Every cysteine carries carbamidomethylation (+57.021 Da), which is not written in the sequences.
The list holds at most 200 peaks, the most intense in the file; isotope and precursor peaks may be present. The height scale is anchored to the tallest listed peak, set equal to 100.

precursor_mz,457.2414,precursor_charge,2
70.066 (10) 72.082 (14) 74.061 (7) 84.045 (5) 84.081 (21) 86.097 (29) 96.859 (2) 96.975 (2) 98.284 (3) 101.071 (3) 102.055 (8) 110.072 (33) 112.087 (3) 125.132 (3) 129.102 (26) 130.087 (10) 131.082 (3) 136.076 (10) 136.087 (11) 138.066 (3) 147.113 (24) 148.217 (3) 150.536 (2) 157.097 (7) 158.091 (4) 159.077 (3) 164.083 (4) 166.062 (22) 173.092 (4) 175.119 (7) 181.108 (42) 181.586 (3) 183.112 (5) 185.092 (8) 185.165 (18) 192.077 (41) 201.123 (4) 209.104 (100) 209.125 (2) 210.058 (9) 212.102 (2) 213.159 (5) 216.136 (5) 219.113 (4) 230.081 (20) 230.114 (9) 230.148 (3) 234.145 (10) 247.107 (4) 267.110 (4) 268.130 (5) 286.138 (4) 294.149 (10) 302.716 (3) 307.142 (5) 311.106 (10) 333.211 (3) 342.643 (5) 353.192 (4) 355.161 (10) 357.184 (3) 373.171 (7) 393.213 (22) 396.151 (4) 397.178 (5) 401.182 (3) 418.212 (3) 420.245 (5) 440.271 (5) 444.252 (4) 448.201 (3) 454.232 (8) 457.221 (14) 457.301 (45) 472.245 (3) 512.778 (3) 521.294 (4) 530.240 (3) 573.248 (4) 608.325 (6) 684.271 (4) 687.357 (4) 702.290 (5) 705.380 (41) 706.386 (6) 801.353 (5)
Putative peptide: AHPSTSVSK
P(correct): 99%
PTMs: none; Formula: C38H64N12O14; Precursor mass error: +1.9 ppm; Cleavages seen: 7 of 8; Precursor neutral mass: 912.468 Da; Stretches of unproven order: A1-H2
Interpreted peaks: 70.066 P immonium, 72.082 V immonium, 74.061 T immonium, 84.081 K-NH3 immonium, 110.072 H immonium, 129.102 y1-H2O, 130.087 y1-NH3, 147.113 y1, 181.108 a2, 209.104 b2, 216.136 y2-H2O, 234.145 y2, 268.130 int. PST-H2O, 286.138 int. PST, 333.211 y3, 353.192 y7++, 373.171 int. PSTS, 420.245 y4, 521.294 y5, 608.325 y6, 705.380 y7, 706.386 y7 iso1

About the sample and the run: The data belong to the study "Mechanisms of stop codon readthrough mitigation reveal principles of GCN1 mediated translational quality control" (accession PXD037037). Species in the dataset: Caenorhabditis elegans and Homo sapiens. The peptides come from proteins digested with trypsin. The instrument was Q Exactive HF, and the fragmentation method was HCD.